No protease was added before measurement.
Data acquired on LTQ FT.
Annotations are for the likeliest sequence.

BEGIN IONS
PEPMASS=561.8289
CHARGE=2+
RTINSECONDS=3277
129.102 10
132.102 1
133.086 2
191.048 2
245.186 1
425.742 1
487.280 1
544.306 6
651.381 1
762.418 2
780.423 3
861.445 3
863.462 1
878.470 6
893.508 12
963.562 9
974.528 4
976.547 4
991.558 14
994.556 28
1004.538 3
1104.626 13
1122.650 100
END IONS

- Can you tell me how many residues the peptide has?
  9 amino acid residues.

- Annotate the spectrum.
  {"132.10": "y1", "245.19": "y2", "651.38": "y5", "780.42": "y6", "893.51": "y7", "994.56": "y8", "878.47": "b7", "991.56": "b8", "762.42": "y6-18", "976.55": "y8-18", "861.45": "b7-17", "974.53": "b8-17", "487.28": "b8-18(2+)", "963.56": "a8", "1122.65": "precursor"}

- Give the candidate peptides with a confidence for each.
  KTLERSYLL
Chance of being right: 99%

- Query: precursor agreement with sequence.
  m/z (calc) = 561.8295; error = -1.1 ppm.

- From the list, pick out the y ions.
  y1, y2, y5, y6, y7 and y8.

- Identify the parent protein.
  Ribonucleoside-diphosphate reductase large subunit (RRM1, P23921), residues 149 to 157.

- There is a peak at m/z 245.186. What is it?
  m/z 245.186, ion y2, the last 2 residues (LL), charge 1+.